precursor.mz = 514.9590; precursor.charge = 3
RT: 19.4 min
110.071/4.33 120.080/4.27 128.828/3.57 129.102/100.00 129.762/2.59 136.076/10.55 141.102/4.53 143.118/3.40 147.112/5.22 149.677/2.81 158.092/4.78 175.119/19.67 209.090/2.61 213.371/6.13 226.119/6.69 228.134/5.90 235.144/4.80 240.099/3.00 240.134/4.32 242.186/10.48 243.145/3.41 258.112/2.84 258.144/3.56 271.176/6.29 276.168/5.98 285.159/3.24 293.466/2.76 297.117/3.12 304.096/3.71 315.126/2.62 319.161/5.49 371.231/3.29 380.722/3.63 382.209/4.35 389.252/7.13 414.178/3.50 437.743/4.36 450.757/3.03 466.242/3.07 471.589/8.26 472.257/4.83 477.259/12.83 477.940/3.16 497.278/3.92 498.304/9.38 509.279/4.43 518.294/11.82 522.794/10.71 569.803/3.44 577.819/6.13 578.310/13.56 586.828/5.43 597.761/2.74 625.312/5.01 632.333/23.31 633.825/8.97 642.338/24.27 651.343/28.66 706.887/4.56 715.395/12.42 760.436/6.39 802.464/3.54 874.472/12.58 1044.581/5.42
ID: LKEQGINKNELTR
Confidence: high
Modified residues: none; Calculated monoisotopic mass: 1541.8526 Da; Precursor mass error: +1.7 ppm; Explained intensity: 48%; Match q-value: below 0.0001; Stretches of unproven order: G5-I6
Fragment matches: [(651.343, "y11^2+"), (642.338, "y11-H2O^2+"), (632.333, "y5"), (175.119, "y1"), (578.310, "y10-NH3^2+"), (874.472, "y7"), (715.395, "y12^2+"), (518.294, "y4"), (522.794, "y9^2+"), (242.186, "b2"), (389.252, "y3"), (760.436, "y6"), (577.819, "b10^2+"), (276.168, "y2"), (228.134, "int. IN"), (586.828, "y10^2+"), (1044.581, "y9"), (158.092, "y1-NH3"), (706.887, "y12-NH3^2+"), (509.279, "prec-NH3^3+"), (437.743, "y7^2+"), (240.134, "int. KE-H2O"), (380.722, "y6^2+"), (258.144, "int. KE"), (243.145, "int. NK"), (371.231, "b3"), (285.159, "int. GIN")]

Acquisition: Origin (species): Maribacter sp. MAR_2009_72. Sample details: strain: MAR_2009_72 (DSM 29384); material: cells; medium: HaHa_100V with 0.3 g/L casamino acids; treatment: galactose; dose: 2 g/L; time: harvest at OD600 0.25. The protein sample was treated with trypsin for digestion. The spectra come from Q Exactive HF, and fragmentation was by HCD.